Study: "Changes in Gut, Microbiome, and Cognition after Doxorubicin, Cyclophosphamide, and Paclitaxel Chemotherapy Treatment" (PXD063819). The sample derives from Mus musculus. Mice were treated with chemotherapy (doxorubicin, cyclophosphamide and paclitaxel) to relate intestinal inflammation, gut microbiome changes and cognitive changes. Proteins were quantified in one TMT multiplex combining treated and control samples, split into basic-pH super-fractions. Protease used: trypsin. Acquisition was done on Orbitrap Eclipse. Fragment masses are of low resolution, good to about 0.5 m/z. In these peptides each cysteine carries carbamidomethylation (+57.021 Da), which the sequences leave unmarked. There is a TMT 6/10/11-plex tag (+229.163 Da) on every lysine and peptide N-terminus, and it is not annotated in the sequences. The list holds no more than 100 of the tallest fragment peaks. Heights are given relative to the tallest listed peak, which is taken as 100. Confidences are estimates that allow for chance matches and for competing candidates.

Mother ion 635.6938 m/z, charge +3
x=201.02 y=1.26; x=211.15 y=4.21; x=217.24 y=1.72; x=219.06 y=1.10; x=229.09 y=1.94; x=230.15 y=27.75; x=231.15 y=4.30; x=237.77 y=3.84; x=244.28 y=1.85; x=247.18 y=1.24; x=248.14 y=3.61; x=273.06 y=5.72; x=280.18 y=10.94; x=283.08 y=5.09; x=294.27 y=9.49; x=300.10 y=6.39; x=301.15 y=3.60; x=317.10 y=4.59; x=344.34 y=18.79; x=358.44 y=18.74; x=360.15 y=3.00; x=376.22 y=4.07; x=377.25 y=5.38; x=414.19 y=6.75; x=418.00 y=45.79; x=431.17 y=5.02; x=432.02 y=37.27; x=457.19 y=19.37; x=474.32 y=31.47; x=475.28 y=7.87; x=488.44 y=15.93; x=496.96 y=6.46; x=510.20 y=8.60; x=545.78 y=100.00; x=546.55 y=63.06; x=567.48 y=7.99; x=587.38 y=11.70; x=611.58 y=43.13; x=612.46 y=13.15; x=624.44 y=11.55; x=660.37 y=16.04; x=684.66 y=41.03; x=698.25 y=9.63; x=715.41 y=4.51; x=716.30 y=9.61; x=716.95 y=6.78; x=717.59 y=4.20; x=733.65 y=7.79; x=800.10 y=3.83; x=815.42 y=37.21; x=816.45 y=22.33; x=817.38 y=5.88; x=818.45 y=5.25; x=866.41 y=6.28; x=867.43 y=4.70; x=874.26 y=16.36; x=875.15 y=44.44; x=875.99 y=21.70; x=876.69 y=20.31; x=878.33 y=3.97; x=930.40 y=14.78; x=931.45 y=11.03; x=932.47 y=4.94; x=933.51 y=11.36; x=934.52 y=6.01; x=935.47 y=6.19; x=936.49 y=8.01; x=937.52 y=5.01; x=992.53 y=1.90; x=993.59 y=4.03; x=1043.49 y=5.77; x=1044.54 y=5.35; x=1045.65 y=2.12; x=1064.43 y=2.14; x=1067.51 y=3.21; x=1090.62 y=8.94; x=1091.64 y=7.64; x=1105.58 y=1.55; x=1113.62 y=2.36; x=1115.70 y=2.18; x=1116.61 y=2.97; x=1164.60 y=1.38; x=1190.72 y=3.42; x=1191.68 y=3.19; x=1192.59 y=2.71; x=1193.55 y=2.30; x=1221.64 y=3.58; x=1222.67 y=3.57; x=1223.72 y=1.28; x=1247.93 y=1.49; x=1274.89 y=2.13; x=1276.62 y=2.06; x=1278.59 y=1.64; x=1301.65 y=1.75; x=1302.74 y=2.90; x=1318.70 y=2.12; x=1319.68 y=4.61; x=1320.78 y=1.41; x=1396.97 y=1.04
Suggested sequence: KQFIDMPLPSDR
Reliability: high, 99%
Mods: only the fixed ones
Explained intensity: 44%
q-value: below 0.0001
Source protein: Sucrase-isomaltase, intestinal (Mgam2-ps, A0A571BDS5)
Protein positions: 750-761
Protein's organism: Mus musculus
Order not fixed by the main ion series: K1-Q2, P7-L8, S10-R12
Peak identities: 377.25 -> y3; 474.32 -> y4; 684.66 -> y6; 815.42 -> y7; 930.40 -> y8; 1043.49 -> y9; 1190.72 -> y10; 715.41 -> b2; 358.44 -> b2(2+); 432.02 -> b3(2+); 488.44 -> b4(2+); 1090.62 -> b5; 545.78 -> b5(2+); 1221.64 -> b6; 611.58 -> b6(2+); 716.30 -> b8(2+); 360.15 -> y3-NH3; 294.27 -> b1(2+) or y5(2+); 587.38 -> y5 or b1; 475.28 -> y4 iso1; 816.45 -> y7 iso1; 931.45 -> y8 iso1; 1091.64 -> b5 iso1; 1191.68 -> y10 iso1